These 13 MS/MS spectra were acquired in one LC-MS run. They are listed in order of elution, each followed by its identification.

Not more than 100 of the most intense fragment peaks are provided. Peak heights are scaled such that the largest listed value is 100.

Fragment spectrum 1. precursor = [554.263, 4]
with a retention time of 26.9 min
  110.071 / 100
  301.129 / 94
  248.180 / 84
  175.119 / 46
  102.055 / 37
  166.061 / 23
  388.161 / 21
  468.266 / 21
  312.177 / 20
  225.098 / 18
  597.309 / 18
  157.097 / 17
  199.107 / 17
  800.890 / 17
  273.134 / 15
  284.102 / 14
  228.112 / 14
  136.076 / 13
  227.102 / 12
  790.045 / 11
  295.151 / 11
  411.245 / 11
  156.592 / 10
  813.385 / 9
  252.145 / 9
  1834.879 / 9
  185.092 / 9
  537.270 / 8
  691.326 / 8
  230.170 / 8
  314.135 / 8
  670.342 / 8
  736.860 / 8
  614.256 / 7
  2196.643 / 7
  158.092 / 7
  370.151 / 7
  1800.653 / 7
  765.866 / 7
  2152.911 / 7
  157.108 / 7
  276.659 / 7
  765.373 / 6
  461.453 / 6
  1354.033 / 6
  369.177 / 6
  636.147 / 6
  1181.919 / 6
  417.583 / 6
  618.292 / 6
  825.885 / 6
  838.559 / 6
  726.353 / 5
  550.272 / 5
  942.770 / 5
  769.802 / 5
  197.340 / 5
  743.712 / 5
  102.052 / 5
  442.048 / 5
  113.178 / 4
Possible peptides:
1. (tmt)-YHSPEAGDESVSEEGVHR [90%]
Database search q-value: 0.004 | Taxon: Oryctolagus cuniculus | Measured neutral mass: 2213.023 Da
Fragment ions:
- imm. E, 102.055
- imm. H, 110.071
- imm. Y, 136.076
- y2++, 156.592
- y1-H2O, 157.108
- y1-NH3, 158.092
- y1, 175.119
- cleaved tag, 230.170
- y2-NH3, 295.151
- y2, 312.177
- int. SPE, 314.135
- y3, 411.245
- y4, 468.266
- y5, 597.309
- y6, 726.353
- y7, 813.385

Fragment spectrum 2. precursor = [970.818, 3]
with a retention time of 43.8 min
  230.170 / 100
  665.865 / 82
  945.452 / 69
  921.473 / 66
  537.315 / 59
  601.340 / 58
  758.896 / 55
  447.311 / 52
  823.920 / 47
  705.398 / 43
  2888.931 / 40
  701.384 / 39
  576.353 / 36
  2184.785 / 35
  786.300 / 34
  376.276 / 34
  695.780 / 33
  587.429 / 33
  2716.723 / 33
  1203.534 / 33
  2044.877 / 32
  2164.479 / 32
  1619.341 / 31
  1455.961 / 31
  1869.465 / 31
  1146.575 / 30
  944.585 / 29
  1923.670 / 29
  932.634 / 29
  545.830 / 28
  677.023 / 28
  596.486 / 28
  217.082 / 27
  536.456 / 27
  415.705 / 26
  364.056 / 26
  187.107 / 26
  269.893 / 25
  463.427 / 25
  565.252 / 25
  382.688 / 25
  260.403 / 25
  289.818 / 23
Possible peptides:
1. (tmt)-K(tmt)VEEEQEADEEDVSEEEAK(tmt) via the M+1 peak [99%]
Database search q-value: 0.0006 | Taxon: Oryctolagus cuniculus | Measured neutral mass: 2909.432 Da (M+1 peak)
Fragment ions:
- int. VS, 187.107
- int. SE, 217.082
- cleaved tag, 230.170
- y1, 376.276
- y2, 447.311
- b5++, 537.315
- y3, 576.353
- b1, 587.429
- b6++, 601.340
- b7++, 665.865
- b8++, 701.384
- y4, 705.398
- b9++, 758.896
- y6, 921.473
- b4, 944.585
- b12++, 945.452

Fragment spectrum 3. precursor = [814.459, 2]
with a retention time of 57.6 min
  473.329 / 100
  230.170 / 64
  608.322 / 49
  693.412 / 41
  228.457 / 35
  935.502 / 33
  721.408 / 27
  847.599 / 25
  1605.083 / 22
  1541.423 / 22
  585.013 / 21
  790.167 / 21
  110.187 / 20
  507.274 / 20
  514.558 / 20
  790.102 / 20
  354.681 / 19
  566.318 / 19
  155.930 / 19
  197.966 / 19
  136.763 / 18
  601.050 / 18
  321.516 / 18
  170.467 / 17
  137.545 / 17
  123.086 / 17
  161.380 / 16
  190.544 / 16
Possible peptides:
1. (tmt)-GGYTLVN(deam)GYPK(tmt) [90%]
Measured neutral mass: 1626.903 Da
Fragment ions:
- cleaved tag, 230.170
- y2, 473.329
- b3, 507.274
- b4, 608.322
- y4, 693.412
- b5, 721.408
- b7, 935.502

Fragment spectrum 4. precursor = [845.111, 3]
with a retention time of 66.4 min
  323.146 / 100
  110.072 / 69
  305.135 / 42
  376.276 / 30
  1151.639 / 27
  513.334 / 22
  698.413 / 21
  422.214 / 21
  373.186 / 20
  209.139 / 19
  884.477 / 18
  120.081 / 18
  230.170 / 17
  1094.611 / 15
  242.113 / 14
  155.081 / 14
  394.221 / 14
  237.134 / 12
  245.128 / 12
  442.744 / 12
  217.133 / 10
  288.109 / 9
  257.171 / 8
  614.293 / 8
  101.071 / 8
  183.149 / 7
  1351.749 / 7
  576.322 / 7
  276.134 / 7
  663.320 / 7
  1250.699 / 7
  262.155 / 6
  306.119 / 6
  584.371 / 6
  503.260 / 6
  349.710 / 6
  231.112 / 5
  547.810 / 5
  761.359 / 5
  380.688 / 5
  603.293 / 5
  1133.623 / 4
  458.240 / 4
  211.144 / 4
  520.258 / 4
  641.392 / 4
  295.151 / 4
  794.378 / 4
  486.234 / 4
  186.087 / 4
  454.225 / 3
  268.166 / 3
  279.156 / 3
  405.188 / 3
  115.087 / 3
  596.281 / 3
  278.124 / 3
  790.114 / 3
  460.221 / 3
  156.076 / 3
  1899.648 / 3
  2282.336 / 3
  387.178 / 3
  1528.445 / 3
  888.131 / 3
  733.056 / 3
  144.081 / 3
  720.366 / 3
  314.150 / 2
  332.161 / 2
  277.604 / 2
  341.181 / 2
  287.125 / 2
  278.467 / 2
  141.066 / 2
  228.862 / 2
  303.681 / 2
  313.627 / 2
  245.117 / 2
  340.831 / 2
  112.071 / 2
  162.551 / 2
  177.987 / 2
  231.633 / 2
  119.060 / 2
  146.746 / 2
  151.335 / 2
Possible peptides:
1. GQHVPGSPFQFTVGPLGEGGAHK(tmt) [99%]
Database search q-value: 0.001 | Measured neutral mass: 2532.311 Da
Fragment ions:
- imm. Q, 101.071
- imm. H, 110.072
- imm. F, 120.081
- int. PG, 155.081
- int. PL-CO, 183.149
- b2, 186.087
- int. HV-CO, 209.139
- int. PL, 211.144
- int. PF-CO, 217.133
- cleaved tag, 230.170
- int. HV, 237.134
- int. PGS, 242.113
- int. PF, 245.128
- y2++, 257.171
- int. GPL, 268.166
- int. FQ, 276.134
- a3, 295.151
- b3-H2O, 305.135
- b3-NH3, 306.119
- b3, 323.146
- b7++, 332.161
- int. VPGS, 341.181
- y5++, 349.710
- int. PFQ, 373.186
- y1, 376.276
- b8++, 380.688
- a4, 394.221
- b4-NH3, 405.188
- b4, 422.214
- y7++, 442.744
- b9++, 454.225
- int. SPFQ, 460.221
- int. PGSPF, 486.234
- y2, 513.334
- int. PFQF, 520.258
- y9++, 547.810
- y10++, 576.322
- y3, 584.371
- int. PGSPFQ, 614.293
- y4, 641.392
- b7, 663.320
- y5, 698.413
- int. PFQFTV, 720.366
- y7, 884.477
- y9, 1094.611
- y10-H2O, 1133.623
- y10, 1151.639
- y11, 1250.699
- y12, 1351.749

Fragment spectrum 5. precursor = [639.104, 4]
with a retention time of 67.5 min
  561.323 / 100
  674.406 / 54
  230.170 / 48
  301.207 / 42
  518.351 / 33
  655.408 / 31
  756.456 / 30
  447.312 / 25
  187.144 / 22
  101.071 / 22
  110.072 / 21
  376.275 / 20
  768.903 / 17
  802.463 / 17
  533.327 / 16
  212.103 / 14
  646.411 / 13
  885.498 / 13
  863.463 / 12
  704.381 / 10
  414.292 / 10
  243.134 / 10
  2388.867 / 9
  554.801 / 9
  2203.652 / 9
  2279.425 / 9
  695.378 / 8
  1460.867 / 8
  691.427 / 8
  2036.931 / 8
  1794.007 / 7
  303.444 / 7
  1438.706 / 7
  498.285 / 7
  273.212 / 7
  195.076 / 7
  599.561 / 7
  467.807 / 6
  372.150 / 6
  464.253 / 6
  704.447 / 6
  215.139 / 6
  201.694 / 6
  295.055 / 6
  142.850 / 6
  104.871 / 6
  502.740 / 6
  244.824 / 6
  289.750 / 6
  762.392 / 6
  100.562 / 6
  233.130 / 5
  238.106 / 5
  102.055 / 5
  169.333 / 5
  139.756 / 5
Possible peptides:
1. (tmt)-APYLQTIEEGINTHTHAAK(tmt) via the M+1 peak [99%]
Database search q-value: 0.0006 | Taxon: Oryctolagus cuniculus | Measured neutral mass: 2552.387 Da (M+1 peak)
Fragment ions:
- imm. Q, 101.071
- imm. E, 102.055
- imm. H, 110.072
- int. TI-CO, 187.144
- int. TI, 215.139
- cleaved tag, 230.170
- int. IE, 243.134
- a1, 273.212
- b1, 301.207
- y1, 376.275
- y2, 447.312
- y3, 518.351
- a3, 533.327
- y8++, 554.801
- b3, 561.323
- a4, 646.411
- y4, 655.408
- b4, 674.406
- y11-H2O++, 695.378
- y11++, 704.381
- y5, 756.456
- y12++, 768.903
- b5, 802.463
- b6-H2O, 885.498

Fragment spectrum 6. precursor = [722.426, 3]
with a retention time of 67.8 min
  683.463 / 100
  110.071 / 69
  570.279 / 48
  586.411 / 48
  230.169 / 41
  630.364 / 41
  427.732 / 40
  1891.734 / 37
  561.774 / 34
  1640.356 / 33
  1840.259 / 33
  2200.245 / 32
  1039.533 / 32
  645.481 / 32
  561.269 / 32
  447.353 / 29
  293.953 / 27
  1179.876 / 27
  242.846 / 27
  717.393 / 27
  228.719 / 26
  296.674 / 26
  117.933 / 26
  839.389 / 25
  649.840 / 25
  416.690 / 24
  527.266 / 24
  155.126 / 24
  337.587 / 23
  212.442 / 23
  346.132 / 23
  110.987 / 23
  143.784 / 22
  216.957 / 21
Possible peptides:
1. (tmt)-ATVESHESSLVLPPIK(tmt) [85%]
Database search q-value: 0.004 | Taxon: Oryctolagus cuniculus | Measured neutral mass: 2164.256 Da
Fragment ions:
- imm. H, 110.071
- cleaved tag, 230.169
- b6++, 427.732
- b9-H2O++, 570.279
- y3, 586.411
- b4, 630.364
- y4, 683.463
- b5, 717.393

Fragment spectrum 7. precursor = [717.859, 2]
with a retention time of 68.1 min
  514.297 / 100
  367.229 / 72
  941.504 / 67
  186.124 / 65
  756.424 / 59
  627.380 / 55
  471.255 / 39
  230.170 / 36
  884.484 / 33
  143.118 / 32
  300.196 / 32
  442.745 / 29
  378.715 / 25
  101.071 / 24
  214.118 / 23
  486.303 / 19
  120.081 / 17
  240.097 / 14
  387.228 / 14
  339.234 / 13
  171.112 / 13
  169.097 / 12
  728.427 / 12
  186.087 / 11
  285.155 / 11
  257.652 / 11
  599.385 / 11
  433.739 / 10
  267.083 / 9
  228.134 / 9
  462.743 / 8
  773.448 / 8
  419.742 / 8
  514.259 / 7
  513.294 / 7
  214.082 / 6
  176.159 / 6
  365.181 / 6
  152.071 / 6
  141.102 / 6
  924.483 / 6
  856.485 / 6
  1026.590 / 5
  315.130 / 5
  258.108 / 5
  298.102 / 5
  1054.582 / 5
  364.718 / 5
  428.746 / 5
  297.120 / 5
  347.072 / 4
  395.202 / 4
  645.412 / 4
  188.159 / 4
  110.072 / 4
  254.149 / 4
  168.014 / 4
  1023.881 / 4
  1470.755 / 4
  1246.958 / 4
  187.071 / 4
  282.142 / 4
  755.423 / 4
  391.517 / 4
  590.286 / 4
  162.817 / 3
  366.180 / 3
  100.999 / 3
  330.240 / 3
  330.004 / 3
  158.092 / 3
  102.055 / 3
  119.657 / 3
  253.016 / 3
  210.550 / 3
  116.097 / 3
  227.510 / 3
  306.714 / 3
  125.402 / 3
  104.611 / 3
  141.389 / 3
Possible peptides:
1. (tmt)-HFIEQGINVC(mmts) [99%]
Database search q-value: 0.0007 | Measured neutral mass: 1433.703 Da
Fragment ions:
- imm. Q, 101.071
- imm. E, 102.055
- imm. H, 110.072
- imm. F, 120.081
- int. GI-CO, 143.118
- int. QG-CO, 158.092
- y1, 168.014
- int. GI, 171.112
- int. QG, 186.087
- int. NV-CO, 186.124
- int. NV, 214.118
- int. IN, 228.134
- cleaved tag, 230.170
- int. EQ-H2O, 240.097
- int. EQ, 258.108
- y2, 267.083
- int. GIN, 285.155
- int. EQG-H2O, 297.120
- int. EQG, 315.130
- a1, 339.234
- b1, 367.229
- b5-H2O++, 433.739
- b5++, 442.745
- b6-NH3++, 462.743
- b6++, 471.255
- a2, 486.303
- b2, 514.297
- a3, 599.385
- b3, 627.380
- a4, 728.427
- b4, 756.424
- a5, 856.485
- b5, 884.484
- b6-NH3, 924.483
- b6, 941.504
- a7, 1026.590
- b7, 1054.582

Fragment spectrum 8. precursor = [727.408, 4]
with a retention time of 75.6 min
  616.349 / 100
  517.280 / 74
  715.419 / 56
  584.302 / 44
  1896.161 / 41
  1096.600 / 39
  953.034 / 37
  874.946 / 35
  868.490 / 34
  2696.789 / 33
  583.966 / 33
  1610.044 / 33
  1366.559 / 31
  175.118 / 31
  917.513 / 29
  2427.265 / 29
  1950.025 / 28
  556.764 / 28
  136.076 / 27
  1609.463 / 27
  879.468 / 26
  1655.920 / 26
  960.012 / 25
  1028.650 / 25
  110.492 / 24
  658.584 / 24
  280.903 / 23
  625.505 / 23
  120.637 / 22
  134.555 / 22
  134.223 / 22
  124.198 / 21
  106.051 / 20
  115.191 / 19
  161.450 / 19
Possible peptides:
1. (tmt)-SAEVVAGSAAVFEAETERAGLK(tmt)VR via the M+1 peak [90%]
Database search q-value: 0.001 | Taxon: Oryctolagus cuniculus | Measured neutral mass: 2905.603 Da (M+1 peak)
Fragment ions:
- y1, 175.118
- b3, 517.280
- b4, 616.349
- b5, 715.419
- y14++, 917.513
- y15++, 953.034

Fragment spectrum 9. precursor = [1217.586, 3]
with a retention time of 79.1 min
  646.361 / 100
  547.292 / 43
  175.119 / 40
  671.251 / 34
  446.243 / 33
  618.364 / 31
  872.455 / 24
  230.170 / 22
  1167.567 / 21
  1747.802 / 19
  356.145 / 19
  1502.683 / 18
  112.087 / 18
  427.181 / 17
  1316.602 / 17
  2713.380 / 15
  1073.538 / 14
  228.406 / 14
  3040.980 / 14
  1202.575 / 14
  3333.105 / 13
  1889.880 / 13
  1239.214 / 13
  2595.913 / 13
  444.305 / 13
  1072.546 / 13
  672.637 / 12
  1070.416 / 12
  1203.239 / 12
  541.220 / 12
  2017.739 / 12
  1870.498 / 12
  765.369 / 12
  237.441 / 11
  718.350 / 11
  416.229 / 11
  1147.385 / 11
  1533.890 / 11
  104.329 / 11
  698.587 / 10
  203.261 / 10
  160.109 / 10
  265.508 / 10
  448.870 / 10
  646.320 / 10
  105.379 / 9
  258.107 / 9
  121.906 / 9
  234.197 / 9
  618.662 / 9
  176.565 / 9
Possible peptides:
1. (tmt)-TDTVPEEAEDAAATISATETLSEEEQEELRR via the M+1 peak [90%]
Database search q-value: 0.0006 | Measured neutral mass: 3649.736 Da (M+1 peak)
Fragment ions:
- imm. R-NH3, 112.087
- y1, 175.119
- cleaved tag, 230.170
- int. DAA, 258.107
- int. PEE, 356.145
- int. PEEA, 427.181
- y3, 444.305
- b2, 446.243
- b3, 547.292
- a4, 618.364
- b4, 646.361
- int. PEEAED, 671.251
- b6, 872.455
- b8, 1072.546
- y21++, 1167.567
- b10, 1316.602
- y27++, 1502.683
- y16-NH3, 1889.880

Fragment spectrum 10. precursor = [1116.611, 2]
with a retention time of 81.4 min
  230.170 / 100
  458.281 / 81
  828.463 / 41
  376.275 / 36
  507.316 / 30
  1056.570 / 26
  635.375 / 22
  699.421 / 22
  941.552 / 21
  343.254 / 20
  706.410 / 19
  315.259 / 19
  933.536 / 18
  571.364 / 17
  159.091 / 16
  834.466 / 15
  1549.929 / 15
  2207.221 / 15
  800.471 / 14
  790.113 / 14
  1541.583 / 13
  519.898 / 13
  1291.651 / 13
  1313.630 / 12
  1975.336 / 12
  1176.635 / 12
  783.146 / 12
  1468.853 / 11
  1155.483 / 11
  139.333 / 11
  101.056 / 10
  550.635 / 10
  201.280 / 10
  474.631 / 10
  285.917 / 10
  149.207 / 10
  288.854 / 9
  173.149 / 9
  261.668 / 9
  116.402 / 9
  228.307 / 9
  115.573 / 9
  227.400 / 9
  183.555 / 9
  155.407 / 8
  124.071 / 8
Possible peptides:
1. (tmt)-LDLQELN(deam)GWVQAQMK(tmt) [90%]
Taxon: Oryctolagus cuniculus | Measured neutral mass: 2231.207 Da
Fragment ions:
- imm. W, 159.091
- cleaved tag, 230.170
- a1, 315.259
- b1, 343.254
- y1, 376.275
- b2, 458.281
- y2, 507.316
- b3, 571.364
- y3, 635.375
- b4, 699.421
- y4, 706.410
- a5, 800.471
- b5, 828.463
- y5, 834.466
- y6, 933.536
- b6, 941.552
- b7, 1056.570
- y8, 1176.635
- y9, 1291.651

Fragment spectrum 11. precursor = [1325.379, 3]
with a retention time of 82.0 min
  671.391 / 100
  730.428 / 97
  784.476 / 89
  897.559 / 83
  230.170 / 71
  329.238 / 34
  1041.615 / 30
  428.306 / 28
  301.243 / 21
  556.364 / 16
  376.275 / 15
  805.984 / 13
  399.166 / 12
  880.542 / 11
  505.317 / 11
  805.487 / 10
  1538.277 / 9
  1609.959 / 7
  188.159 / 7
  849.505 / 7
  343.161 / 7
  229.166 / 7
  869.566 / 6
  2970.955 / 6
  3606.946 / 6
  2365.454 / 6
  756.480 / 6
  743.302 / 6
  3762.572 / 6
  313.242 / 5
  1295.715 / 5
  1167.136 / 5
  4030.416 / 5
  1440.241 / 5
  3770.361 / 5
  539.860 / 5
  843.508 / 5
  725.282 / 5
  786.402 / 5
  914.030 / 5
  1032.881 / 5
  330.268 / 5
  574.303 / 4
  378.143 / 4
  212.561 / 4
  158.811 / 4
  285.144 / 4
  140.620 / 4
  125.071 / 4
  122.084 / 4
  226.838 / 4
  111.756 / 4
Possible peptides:
1. (tmt)-VVQDLIPWDAGTDSGVTYESPNK(tmt)PTIPQEK(tmt) via the M+2 peak [90%]
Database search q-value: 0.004 | Taxon: Oryctolagus cuniculus | Measured neutral mass: 3973.115 Da (M+2 peak)
Fragment ions:
- cleaved tag, 230.170
- a1, 301.243
- b1, 329.238
- int. VQD, 343.161
- y1, 376.275
- int. PWD, 399.166
- b2, 428.306
- y2, 505.317
- b3, 556.364
- b4, 671.391
- y4, 730.428
- a5, 756.480
- b5, 784.476
- y10++, 805.487
- y10++ M+1, 805.984
- y5, 843.508
- a6, 869.566
- int. PNK(tmt)PTI, 880.542
- b6, 897.559
- y7, 1041.615
- y17++, 1167.136
- b9, 1295.715
- y24++, 1538.277
- y10, 1609.959

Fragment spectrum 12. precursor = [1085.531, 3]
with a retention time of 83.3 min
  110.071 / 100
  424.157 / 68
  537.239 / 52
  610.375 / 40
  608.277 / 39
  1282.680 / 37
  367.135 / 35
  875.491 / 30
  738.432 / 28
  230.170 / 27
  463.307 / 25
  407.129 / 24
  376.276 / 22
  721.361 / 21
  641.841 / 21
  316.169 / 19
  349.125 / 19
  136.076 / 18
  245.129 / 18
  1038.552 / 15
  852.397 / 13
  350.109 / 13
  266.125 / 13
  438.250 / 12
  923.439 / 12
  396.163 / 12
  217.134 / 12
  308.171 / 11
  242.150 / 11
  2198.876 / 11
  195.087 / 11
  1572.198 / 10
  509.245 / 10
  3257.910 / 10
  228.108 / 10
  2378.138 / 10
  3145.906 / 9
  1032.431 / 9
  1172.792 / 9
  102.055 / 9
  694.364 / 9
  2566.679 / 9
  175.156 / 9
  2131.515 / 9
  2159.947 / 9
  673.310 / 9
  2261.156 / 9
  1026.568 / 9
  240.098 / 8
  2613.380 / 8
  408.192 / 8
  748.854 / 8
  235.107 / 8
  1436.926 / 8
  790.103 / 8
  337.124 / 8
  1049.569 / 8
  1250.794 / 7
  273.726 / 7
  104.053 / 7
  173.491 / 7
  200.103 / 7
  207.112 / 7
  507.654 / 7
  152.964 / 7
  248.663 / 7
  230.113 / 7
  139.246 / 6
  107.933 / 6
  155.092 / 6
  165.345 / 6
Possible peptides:
1. DNHGIALMAYLSEAQEQTPFYHQFSK(tmt) [99%]
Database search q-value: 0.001 | Taxon: Oryctolagus cuniculus | Measured neutral mass: 3253.571 Da
Fragment ions:
- imm. E, 102.055
- imm. M, 104.053
- imm. H, 110.071
- imm. Y, 136.076
- int. HG, 195.087
- int. AQ, 200.103
- int. AY-CO, 207.112
- int. QT, 230.113
- cleaved tag, 230.170
- int. AY, 235.107
- int. GIA, 242.150
- int. LM, 245.129
- int. HQ, 266.125
- int. HGI, 308.171
- int. ALM, 316.169
- b3-H2O, 349.125
- b3-NH3, 350.109
- b3, 367.135
- y1, 376.276
- a4, 396.163
- b4-NH3, 407.129
- int. PFY, 408.192
- b4, 424.157
- y5++, 438.250
- y2, 463.307
- a5, 509.245
- b5, 537.239
- b6, 608.277
- y3, 610.375
- y8++, 641.841
- int. PFYHQ, 673.310
- b7, 721.361
- y4, 738.432
- b8, 852.397
- y5, 875.491
- b9, 923.439
- y6, 1038.552
- y8, 1282.680

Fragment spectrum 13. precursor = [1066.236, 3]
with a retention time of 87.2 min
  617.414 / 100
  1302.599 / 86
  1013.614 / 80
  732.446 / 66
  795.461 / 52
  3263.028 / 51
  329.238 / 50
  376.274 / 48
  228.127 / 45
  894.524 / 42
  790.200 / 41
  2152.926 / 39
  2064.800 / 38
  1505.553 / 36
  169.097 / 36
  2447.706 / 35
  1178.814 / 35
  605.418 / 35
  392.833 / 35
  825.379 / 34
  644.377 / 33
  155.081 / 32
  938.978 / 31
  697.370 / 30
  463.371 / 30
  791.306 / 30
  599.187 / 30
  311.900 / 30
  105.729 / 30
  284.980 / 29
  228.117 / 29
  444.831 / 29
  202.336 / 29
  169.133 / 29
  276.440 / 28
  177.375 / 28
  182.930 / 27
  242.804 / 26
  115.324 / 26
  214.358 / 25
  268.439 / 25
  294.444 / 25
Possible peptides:
1. (tmt)-VVGYFVSGC(mmts)DPTIM(ox)GIGPVPAIN(deam)GALK(tmt) [90%]
Taxon: Oryctolagus cuniculus | Measured neutral mass: 3195.686 Da
Fragment ions:
- b1, 329.238
- y1, 376.274
- y4, 617.414
- y5, 732.446
- b5, 795.461
- b6, 894.524
- y8, 1013.614
- b10, 1302.599

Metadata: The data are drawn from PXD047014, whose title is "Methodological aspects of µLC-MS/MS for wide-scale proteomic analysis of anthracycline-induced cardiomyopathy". The material is from Oryctolagus cuniculus. The study tests whether microflow LC-MS/MS can replace nanoflow LC-MS/MS for deep TMT-based proteomics, applied to rabbit left ventricular myocardium from severe daunorubicin-induced cardiomyopathy. Three daunorubicin-treated and three saline control rabbits were TMT-labelled, pooled, and analysed after 1D or 2D (high-pH fractionation) separation. Sample conditions: strain: New Zealand White; material: left ventricular myocardium; tmt channels: daunorubicin-treated and saline control, 3 animals each. enzyme=trypsin. Run on Q Exactive, fragmented with HCD.